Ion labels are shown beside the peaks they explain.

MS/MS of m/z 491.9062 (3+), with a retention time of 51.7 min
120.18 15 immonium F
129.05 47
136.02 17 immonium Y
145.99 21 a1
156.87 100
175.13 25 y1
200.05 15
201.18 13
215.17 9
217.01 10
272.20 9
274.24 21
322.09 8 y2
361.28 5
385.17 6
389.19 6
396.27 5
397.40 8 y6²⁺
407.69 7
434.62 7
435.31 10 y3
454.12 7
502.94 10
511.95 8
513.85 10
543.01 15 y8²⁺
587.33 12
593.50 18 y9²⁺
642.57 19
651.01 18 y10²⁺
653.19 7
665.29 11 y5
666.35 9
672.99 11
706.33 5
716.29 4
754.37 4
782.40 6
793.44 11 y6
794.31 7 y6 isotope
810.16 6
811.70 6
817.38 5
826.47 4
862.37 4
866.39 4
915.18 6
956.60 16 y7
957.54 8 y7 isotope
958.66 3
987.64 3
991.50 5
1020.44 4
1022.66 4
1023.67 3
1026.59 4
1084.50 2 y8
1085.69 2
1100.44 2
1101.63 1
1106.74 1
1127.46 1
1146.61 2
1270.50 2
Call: (ac)-MDTKYKDDLFR - 0.99
Formula: C65H100N16O21S | Precursor mass error: -0.1 ppm | Backbone bonds with an ion: 9 of 10 | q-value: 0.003

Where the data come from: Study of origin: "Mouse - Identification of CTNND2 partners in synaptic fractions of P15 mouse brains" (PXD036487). Origin (species): Mus musculus. Recorded for this sample: strain: Swiss; material: brain synaptic membrane fraction; time: postnatal day 15. The peptides result from digestion with trypsin. Measured on Orbitrap Fusion (HCD). MS2 resolution: low (0.5 m/z tolerance).